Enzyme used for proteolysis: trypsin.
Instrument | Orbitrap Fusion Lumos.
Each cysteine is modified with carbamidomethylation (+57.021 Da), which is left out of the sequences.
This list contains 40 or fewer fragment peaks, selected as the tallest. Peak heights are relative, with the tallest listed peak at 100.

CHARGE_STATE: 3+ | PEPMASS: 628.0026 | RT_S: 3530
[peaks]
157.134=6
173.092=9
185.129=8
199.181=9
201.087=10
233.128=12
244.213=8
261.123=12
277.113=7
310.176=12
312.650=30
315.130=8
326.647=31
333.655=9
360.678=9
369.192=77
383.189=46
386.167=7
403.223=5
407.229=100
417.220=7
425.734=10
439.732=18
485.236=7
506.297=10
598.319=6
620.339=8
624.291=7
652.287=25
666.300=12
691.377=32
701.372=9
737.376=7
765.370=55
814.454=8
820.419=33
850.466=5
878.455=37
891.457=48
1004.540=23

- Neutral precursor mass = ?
  (m/z − 1.00728) × 3 = 1880.986 Da.

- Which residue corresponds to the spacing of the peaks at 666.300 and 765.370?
  A residue mass of 99.068, that of valine (V), matches the observed gap of 99.070.

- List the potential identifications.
  LPGHM[Oxidation]NVLLAEANVPYK 0.99

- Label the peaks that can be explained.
  157.13 -> internal LA-CO; 173.09 -> internal AE-CO; 185.13 -> internal LA; 201.09 -> internal AE; 233.13 -> internal PY-CO; 261.12 -> internal PY; 310.18 -> y2+; 315.13 -> internal EAN; 333.66 -> b6++; 383.19 -> b7++; 386.17 -> internal AEAN; 407.23 -> y3+; 439.73 -> b8++; 506.30 -> y4+; 620.34 -> y5+; 652.29 -> internal PGHM[Oxidation]NV; 666.30 -> b6+; 691.38 -> y6+; 701.37 -> b7-CH4SO+; 737.38 -> a7+; 765.37 -> b7+; 814.45 -> b8-CH4SO+; 820.42 -> y7+; 850.47 -> a8+; 878.46 -> b8+; 891.46 -> y8+; 1004.54 -> y9+

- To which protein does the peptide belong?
  proton-translocating NAD(P)(+) transhydrogenase (EHI_055400, B1N4I3), residues 431 to 447; the same sequence is also encoded elsewhere (other genes: 1).

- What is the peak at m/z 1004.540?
  m/z 1004.540: y9+, the last 9 residues (LAEANVPYK), charge 1+.